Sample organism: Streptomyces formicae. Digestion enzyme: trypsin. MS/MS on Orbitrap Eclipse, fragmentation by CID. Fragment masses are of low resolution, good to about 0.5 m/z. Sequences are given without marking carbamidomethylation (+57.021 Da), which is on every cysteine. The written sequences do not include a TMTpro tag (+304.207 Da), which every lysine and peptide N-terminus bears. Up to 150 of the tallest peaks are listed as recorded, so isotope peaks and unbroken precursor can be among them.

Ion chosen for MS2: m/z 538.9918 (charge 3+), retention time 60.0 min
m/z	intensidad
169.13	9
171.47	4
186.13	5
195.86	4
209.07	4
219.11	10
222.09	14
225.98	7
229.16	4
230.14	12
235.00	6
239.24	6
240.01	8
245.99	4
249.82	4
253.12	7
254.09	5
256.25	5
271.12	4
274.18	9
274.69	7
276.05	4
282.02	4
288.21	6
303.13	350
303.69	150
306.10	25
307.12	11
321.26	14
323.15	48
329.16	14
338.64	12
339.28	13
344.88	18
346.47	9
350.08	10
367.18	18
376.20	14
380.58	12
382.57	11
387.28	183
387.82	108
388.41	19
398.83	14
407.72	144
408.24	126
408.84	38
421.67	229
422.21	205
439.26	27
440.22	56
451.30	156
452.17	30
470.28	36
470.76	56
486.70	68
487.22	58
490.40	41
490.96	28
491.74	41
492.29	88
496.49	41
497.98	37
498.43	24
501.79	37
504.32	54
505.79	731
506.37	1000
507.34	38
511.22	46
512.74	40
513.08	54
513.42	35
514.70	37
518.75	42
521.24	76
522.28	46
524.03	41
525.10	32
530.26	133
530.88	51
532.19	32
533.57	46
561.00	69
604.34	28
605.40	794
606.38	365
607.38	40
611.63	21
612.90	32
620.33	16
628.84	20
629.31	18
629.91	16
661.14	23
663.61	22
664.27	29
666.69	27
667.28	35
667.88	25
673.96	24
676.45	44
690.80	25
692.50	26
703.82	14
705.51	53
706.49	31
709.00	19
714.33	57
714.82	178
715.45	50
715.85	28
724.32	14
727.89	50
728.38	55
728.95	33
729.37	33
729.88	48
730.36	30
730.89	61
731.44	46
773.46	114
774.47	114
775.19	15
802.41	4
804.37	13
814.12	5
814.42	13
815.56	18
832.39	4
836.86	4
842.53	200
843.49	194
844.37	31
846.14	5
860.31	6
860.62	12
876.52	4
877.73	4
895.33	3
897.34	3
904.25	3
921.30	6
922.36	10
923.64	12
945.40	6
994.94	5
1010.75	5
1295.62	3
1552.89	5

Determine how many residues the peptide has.
It has 9 residues.

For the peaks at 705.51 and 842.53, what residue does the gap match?
It works out to 137.02, which fits histidine (H) (residue mass 137.06).

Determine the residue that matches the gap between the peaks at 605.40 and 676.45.
The separation is 71.05, consistent with alanine (A) at residue mass 71.04.

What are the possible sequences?
ITWHPAPGK
Match probability: 0.95

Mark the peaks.
605.40 (y3), 505.79 (b6²⁺), 606.38 (y3+i), 303.13 (y3²⁺), 421.67 (b4²⁺), 842.53 (b4), 387.28 (y5²⁺), 451.30 (y1), 773.46 (y5), 705.51 (b3), 676.45 (y4), 490.40 (y2-H2O), 470.28 (b5²⁺), 706.49 (b3+i), 452.17 (y1+i)

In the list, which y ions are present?
y1, y3, y4 and y5.

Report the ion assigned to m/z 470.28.
The ion at m/z 470.28 is b5²⁺, corresponding to the first 5 residues (ITWHP), charge 2+.

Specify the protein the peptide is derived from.
Esterase/lipase/thioesterase family active site (KY5_5341, A0A291QF70), residues 16 to 24.